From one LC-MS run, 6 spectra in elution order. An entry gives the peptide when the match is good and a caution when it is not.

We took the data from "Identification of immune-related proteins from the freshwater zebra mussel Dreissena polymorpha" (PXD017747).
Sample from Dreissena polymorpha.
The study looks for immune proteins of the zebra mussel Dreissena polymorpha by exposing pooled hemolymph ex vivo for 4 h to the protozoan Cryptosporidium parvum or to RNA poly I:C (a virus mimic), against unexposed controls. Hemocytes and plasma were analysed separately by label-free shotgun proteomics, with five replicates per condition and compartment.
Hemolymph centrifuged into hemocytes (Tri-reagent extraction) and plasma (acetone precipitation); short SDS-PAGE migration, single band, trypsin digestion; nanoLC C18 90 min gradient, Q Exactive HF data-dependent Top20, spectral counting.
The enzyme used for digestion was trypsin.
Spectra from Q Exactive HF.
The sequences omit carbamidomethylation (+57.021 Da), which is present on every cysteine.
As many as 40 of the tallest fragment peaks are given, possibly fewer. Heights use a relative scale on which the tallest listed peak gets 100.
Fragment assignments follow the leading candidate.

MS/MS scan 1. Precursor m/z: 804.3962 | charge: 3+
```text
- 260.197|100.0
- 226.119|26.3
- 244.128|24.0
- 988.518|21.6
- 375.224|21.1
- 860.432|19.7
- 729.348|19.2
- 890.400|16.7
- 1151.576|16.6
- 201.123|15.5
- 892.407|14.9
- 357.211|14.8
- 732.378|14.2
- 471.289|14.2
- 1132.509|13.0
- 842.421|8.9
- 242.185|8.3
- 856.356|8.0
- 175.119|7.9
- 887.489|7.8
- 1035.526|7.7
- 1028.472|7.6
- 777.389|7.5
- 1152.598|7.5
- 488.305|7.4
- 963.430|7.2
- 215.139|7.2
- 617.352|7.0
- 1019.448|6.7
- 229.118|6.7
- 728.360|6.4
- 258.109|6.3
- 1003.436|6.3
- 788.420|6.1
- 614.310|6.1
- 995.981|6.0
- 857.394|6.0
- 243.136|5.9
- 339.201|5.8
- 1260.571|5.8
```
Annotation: nothing assigned
First choice: none found

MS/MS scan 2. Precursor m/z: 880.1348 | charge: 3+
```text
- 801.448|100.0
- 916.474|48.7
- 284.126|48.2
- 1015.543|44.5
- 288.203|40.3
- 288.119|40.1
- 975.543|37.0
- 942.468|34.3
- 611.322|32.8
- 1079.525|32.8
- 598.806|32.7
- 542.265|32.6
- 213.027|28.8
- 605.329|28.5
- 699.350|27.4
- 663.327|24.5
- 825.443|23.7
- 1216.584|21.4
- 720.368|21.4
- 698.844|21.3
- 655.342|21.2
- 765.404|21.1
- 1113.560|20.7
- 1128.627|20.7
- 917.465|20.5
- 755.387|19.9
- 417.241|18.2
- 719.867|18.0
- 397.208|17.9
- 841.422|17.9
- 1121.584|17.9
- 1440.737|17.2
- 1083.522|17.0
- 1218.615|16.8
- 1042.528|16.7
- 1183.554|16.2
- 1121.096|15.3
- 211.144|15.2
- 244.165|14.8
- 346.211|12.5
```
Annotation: 346.21 y3 +AQK; 417.24 y4 +A; 605.33 y6 +ST; 801.45 y8 +PV; 916.47 y9 +D; 1015.54 y10 +V; 1128.63 y11 +I; 1121.10 y21^2+; 211.14 b2 +IP; 397.21 b4 +AD; 598.81 b11^2+; 655.34 b12^2+ +I; 719.87 b13^2+ +E; 755.39 b14^2+ +A; 720.37 b7-NH3; 284.13 internal PAD
First choice: IPADPSRPSFQIEAIVDPVSTAAQK via the M+1 peak
Reliability: 0.99
Calculated mass: 2636.3810 Da
Share of listed intensity explained: 45%
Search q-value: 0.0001

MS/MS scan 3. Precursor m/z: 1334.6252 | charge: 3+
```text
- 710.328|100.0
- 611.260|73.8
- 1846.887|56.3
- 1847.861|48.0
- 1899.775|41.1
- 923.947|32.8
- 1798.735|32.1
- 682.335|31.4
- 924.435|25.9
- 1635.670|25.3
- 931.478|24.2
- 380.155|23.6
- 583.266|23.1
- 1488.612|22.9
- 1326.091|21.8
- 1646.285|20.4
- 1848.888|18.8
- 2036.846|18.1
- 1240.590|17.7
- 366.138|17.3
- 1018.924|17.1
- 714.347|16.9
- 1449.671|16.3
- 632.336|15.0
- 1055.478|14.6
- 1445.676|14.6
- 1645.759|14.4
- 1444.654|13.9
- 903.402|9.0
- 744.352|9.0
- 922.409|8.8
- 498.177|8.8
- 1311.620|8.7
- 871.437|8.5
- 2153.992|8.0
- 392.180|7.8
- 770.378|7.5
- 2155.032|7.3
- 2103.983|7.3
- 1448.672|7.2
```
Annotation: 632.34 y6; 931.48 y9 +GLE; 1240.59 y12 +HGD; 1311.62 y13 +A; 1448.67 y14 +H; 1846.89 y18; 923.95 y18^2+; 2103.98 y21 +AAD; 611.26 b5; 710.33 b6 +V; 922.41 b8 +PD; 2153.99 b21; 744.35 y7-NH3; 583.27 a5; 682.34 a6; 498.18 internal NDMH; 1449.67 y14 isotope
First choice: LNDMHVPDSPFAVMVGSVAADPAMVHAHGDGLETGNVNK via the M+2 peak
Reliability: 0.90
Calculated mass: 3998.8713 Da
Share of listed intensity explained: 50%
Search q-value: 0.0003

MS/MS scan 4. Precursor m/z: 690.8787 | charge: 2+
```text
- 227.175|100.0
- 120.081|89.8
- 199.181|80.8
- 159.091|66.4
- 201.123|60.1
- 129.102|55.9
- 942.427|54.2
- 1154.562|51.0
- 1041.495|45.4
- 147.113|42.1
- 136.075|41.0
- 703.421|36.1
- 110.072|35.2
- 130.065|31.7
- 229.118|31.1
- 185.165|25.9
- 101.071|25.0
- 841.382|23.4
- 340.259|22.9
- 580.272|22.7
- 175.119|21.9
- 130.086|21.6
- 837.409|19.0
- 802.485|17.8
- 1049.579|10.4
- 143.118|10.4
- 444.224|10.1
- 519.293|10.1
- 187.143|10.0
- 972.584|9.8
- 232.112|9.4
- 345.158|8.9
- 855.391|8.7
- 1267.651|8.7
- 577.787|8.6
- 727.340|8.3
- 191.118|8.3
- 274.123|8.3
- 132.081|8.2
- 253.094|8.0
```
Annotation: 147.11 y1 +K; 855.39 y7; 942.43 y8 +S; 1041.50 y9 +V; 1154.56 y10 +L; 577.79 y10^2+; 1267.65 y11 +L; 227.18 b2 +LL; 340.26 b3 +L; 1049.58 b9; 129.10 y1-H2O; 130.09 y1-NH3; 201.12 y2-NH3; 199.18 a2; 159.09 imm W
First choice: LLLVSWISDNAK and a sodium ion in place of a proton (+21.982 Da), position not fixed by the fragments
Reliability: 0.90

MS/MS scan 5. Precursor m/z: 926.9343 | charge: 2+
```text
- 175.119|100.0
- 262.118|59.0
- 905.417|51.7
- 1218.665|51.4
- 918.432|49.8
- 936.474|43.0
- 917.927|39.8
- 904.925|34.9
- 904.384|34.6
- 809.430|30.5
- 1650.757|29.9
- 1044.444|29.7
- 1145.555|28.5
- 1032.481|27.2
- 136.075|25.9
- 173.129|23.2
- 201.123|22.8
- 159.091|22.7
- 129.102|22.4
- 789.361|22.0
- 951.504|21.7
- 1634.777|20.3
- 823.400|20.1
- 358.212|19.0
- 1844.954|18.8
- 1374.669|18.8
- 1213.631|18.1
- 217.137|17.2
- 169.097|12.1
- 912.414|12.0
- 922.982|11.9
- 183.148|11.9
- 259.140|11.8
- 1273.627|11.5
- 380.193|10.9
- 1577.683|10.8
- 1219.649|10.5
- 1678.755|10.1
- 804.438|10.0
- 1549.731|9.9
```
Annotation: nothing assigned
First choice: unassigned

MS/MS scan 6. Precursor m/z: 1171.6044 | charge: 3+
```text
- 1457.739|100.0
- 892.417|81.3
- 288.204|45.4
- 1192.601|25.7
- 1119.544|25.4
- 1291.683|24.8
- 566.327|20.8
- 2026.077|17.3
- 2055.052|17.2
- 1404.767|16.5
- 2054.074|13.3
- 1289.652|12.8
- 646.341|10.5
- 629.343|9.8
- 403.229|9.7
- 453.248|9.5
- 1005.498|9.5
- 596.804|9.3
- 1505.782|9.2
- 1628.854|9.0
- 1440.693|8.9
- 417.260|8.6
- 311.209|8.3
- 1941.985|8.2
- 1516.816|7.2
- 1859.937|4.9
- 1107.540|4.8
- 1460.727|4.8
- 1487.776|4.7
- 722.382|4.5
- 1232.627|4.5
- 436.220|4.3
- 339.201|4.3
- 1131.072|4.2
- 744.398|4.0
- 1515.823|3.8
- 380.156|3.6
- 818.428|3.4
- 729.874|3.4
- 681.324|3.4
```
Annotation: 288.20 y2 +IR; 403.23 y3 +D; 681.32 y5 +YD; 892.42 y7 +PN; 1005.50 y8 +I; 1119.54 y9 +N; 1232.63 y10 +I; 1289.65 y11 +G; 1457.74 y13 +PA; 417.26 b3 +FLR; 629.34 b5 +PD; 1192.60 b10; 596.80 b10^2+; 1291.68 b11 +V; 646.34 b11^2+; 1404.77 b12 +L; 1505.78 b13 +T; 2054.07 b19; 1440.69 y13-NH3; 1487.78 b13-H2O; 744.40 b13-H2O^2+; 818.43 b14-NH3^2+; 1131.07 b22-H2O^2+; 2026.08 a19; 339.20 internal GIPA; 453.25 internal PAGIN; 566.33 internal PAGINI
First choice: FLRPDFTSLDVLTFGSSGIPAGINIPNYDDIR via the M+2 peak
Reliability: 0.90
Calculated mass: 3509.7831 Da
Share of listed intensity explained: 86%
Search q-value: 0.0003